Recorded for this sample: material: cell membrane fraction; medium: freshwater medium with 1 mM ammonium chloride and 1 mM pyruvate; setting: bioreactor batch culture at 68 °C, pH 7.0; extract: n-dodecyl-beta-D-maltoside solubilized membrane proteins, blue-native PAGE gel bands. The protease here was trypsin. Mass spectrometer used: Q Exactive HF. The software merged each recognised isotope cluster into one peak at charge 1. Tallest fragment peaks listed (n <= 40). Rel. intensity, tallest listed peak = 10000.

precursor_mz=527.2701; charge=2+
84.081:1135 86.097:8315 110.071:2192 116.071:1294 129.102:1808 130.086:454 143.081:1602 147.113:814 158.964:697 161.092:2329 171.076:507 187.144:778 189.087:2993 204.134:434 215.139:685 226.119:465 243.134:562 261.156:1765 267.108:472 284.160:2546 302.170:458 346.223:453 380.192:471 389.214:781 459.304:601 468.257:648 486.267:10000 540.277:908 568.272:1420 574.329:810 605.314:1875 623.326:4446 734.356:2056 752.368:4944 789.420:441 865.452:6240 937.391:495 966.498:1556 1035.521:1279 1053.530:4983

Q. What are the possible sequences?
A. {"STIEHPQGGK": "99%"}

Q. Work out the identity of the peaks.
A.
84.081 immonium K-NH3
86.097 immonium L/I
110.071 immonium H
129.102 y1-H2O
130.086 y1-NH3
147.113 y1
161.092 a2
171.076 b2-H2O
187.144 int(TI-CO)
189.087 b2
204.134 y2
215.139 int(TI)
226.119 int(PQ)
243.134 int(IE)
261.156 y3
267.108 int(EH)
284.160 b3-H2O
302.170 b3
380.192 int(IEH)
389.214 y4
486.267 y5
540.277 a5
568.272 b5
623.326 y6
734.356 y7-H2O
752.368 y7
865.452 y8
966.498 y9
1053.530 parent